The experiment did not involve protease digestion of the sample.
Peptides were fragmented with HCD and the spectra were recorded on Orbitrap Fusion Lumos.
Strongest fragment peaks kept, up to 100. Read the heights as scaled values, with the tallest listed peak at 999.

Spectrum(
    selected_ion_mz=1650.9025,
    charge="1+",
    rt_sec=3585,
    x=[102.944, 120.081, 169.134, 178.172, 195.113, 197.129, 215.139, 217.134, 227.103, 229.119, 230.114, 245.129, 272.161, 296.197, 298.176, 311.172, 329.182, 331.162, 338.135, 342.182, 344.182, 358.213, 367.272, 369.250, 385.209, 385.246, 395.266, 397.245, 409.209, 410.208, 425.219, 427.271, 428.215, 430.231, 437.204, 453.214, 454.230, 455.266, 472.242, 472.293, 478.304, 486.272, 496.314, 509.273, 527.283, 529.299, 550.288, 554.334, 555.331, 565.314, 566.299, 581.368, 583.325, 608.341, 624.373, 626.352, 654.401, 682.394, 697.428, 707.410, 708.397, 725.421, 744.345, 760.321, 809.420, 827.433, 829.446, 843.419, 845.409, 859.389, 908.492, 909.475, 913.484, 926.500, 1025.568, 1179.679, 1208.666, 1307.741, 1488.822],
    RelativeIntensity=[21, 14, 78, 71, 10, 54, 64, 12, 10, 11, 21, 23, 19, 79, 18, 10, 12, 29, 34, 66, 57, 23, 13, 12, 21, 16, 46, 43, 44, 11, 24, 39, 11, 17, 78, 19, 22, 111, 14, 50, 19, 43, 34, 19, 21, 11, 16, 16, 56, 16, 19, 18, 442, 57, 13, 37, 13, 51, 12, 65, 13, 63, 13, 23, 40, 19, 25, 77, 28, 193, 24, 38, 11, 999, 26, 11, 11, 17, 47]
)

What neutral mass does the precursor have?
The neutral mass is 1649.895 Da, from (m/z − 1.00728) × 1.

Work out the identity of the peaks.
y8 at 926.500 | internal PPFLQ at 583.325 | internal PPFL at 455.266 | internal PVV at 296.197 | internal PPF at 342.182 | b7-18 at 707.410 | b7 at 725.421 | y3 at 344.182 | internal PVVV at 395.266 | internal PFLQ at 486.272 | internal TPVV at 397.245 | y8-17 at 909.475 | b6 at 626.352 | b3 at 331.162 | y9 at 1025.568 | y7 at 829.446 | y8-18 at 908.492 | internal PFL at 358.213 | y4-18 at 454.230 | b2 at 230.114 | b5 at 527.283 | internal TPV at 298.176 | b12 at 1307.741 | y4 at 472.242 | F immonium at 120.081 | b7-17 at 708.397 | a7 at 697.428 | b4 at 428.215 | b11 at 1179.679 | y2-18 at 229.119

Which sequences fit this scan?
TQTPVVVPPFLQPEV
Confidence: 0.99